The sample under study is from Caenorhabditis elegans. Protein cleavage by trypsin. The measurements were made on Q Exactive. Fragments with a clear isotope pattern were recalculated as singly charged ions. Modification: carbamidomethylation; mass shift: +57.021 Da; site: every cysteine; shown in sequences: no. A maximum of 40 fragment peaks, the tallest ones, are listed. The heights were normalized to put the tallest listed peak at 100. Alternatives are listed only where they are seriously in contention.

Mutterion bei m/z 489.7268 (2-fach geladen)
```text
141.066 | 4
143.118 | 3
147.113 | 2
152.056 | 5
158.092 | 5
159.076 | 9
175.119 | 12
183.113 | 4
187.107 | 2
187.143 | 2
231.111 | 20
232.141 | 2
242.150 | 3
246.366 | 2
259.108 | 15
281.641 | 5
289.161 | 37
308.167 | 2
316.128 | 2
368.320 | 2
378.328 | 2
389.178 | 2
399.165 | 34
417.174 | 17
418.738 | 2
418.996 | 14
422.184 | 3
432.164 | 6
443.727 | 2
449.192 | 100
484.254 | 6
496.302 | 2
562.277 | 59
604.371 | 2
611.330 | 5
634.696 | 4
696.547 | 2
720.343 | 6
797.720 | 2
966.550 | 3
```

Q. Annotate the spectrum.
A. 175.119 y1 +R, 232.141 y2 +G, 289.161 y3 +G, 449.192 y4 +C, 562.277 y5 +L, 281.641 y5++, 720.343 y7 +GT, 259.108 b2 +[Gln->pyro-Glu]-QF, 316.128 b3 +G, 417.174 b4 +T, 158.092 y1-NH3, 432.164 y4-NH3, 399.165 b4-H2O, 231.111 a2, 389.178 a4, 141.066 int(GT-H2O), 159.076 int(GT)

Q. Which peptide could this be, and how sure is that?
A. {"[Gln->pyro-Glu]-QFGTLCGGR": "99%"}

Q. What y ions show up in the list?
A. y1, y2, y3, y4, y5 and y7.

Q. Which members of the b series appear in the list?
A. b2, b3 and b4.

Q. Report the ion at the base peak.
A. The peak at m/z 449.192 comes from y4, that is, the last 4 residues (CGGR), charge 1+.